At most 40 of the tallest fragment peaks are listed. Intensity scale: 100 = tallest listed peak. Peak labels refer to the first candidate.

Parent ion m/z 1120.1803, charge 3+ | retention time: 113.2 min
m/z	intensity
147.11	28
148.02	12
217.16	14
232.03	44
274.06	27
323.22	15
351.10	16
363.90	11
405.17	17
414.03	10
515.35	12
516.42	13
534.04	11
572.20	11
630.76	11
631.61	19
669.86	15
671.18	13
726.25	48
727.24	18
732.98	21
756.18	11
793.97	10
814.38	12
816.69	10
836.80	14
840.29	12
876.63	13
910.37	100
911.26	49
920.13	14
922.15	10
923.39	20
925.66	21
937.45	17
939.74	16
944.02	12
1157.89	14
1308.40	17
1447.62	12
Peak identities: 232.03: y2 +GR; 515.35: y5 +PAN(+0.98); 572.20: y6 +G; 726.25: y8 +PG; 910.37: y10 +PS; 630.76: y14++; 1157.89: y31++; 274.06: b2 +SW; 405.17: b3 +M; 534.04: b4 +E; 1308.40: y34++ or b32-H2O++; 727.24: y8 iso1; 911.26: y10 iso1
Best match: SWMEPLPGFPGGAGGGGGSGGGGGGGPGPVPSPGGPAN(+0.98)GR - fairly confident
PTMs: deamidation on N38
Monoisotopic mass: 3357.5221 Da
Precursor error: -0.9 ppm
Share of listed intensity explained: 49%
Precursor neutral mass: 3357.519 Da
Residues the ladder does not order: S1-W2, P5-F9, P10-G26, P27-V30, P31-S32, P33-G34, P36-N38, G39-R40

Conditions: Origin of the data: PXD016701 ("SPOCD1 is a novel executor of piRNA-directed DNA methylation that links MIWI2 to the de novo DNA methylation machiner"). Sample source (organism): Mus musculus. The sample: material: foetal testis; time: embryonic day 16.5; genotype: wild type; treatment: benzonase; extract: anti-HA immunoprecipitation. Enzyme: trypsin. The instrument was Orbitrap Fusion Lumos, and the fragmentation method was HCD. Fragment m/z values are accurate only to about 0.5.